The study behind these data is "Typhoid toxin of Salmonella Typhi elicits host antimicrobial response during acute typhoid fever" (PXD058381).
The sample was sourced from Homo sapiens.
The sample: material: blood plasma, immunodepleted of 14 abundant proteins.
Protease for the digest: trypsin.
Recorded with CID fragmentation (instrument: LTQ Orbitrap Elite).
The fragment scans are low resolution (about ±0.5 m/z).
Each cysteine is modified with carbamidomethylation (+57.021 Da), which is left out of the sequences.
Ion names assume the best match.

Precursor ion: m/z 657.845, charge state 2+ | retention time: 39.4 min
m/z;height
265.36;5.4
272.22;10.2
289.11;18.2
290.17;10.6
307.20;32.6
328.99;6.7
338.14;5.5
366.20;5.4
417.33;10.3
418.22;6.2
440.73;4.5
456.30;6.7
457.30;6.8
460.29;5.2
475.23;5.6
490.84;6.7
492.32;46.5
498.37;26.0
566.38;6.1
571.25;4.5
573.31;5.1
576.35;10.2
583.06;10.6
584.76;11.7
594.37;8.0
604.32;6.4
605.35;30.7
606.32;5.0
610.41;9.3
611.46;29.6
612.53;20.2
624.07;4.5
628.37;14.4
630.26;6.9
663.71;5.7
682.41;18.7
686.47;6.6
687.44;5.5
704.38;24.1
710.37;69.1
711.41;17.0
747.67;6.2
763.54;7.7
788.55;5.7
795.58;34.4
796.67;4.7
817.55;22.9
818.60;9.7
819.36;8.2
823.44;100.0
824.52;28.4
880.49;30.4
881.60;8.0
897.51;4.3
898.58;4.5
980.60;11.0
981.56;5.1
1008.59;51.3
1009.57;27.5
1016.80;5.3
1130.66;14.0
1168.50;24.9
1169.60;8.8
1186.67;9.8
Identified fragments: y2 = 307.20; y4 = 492.32; y5 = 605.35; y6 = 704.38; y7 = 817.55; y10 = 1130.66; b4 = 498.37; b5 = 611.46; b6 = 710.37; b7 = 823.44; b8 = 880.49; b9 = 1008.59; b10 = 1168.50; y2-18 = 289.11; y3-18 = 417.33; y4-17 = 475.23; y6-18 = 686.47; b2-17 = 265.36; b5-17 = 594.37; a6 = 682.41; a9 = 980.60; y5 iso1 = 606.32; b6 iso1 = 711.41; y7 iso1 = 818.60; b7 iso1 = 824.52; b8 iso1 = 881.60; b9 iso1 = 1009.57; b10 iso1 = 1169.60
Top candidate: [Formyl]-RPSEIVIGQCK
Certainty: 90%
Modifications: formylation on the N-terminus | Theoretical neutral mass: 1313.6762 Da | Intensity explained: 70% | Bond coverage: 8 of 10 | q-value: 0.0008 | Protein's organism: Homo sapiens | Order not shown by the fragments: P2-E4